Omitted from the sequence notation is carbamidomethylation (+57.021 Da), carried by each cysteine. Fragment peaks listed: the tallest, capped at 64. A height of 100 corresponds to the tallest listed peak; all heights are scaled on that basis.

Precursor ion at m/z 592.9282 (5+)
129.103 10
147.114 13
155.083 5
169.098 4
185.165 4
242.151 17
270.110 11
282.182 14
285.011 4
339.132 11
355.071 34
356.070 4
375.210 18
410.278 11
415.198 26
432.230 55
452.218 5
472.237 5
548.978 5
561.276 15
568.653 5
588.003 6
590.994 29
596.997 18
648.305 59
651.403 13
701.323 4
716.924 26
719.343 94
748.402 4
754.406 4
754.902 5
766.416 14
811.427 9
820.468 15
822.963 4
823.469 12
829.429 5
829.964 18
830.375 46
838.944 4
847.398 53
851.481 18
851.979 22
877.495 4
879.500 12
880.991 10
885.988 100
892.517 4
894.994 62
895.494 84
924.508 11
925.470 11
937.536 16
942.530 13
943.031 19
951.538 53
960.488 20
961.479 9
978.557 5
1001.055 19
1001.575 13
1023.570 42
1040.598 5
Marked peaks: 147.114 [y1], 375.210 [y3], 432.230 [y4], 561.276 [y5], 648.305 [y6], 719.343 [y7], 847.398 [y8], 960.488 [y9], 472.237 [b4], 811.427 [b7], 924.508 [b8], 1023.570 [b9], 716.924 [b13^2], 822.963 [b15^2], 548.978 [b15^3], 851.481 [b16^2], 894.994 [b17^2], 596.997 [b17^3], 951.538 [b18^2], 129.103 [y1-H2O], 415.198 [y4-NH3], 830.375 [y8-NH3], 885.988 [b17-H2O^2], 942.530 [b18-H2O^2], 943.031 [b18-NH3^2], 155.083 [internal GP], 169.098 [internal PA], 242.151 [internal IQ], 270.110 [internal PDG], 282.182 [internal PAL], 410.278 [internal KPAL], 851.979 [b16^2 iso1], 895.494 [b17^2 iso1]
Interpretation: MPSRPELLVKPALPDGSLVIQASEGPMK - 0.99
Monoisotopic mass: 2959.5875 Da
Mass error: +5.8 ppm
Intensity explained: 76%
Cleavages seen: 17 of 27
From protein: Apoptosis-stimulating of p53 protein 2 (TP53BP2, Q13625)
Protein positions: 359-386
Neutral mass: 2959.605 Da
Residues whose order the peaks leave open: M1-R4, P5-L7, K10-L13, P14-D15, P26-M27

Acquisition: This one is from Homo sapiens. Enzymatic digestion was performed using trypsin. The fragmentation method was HCD.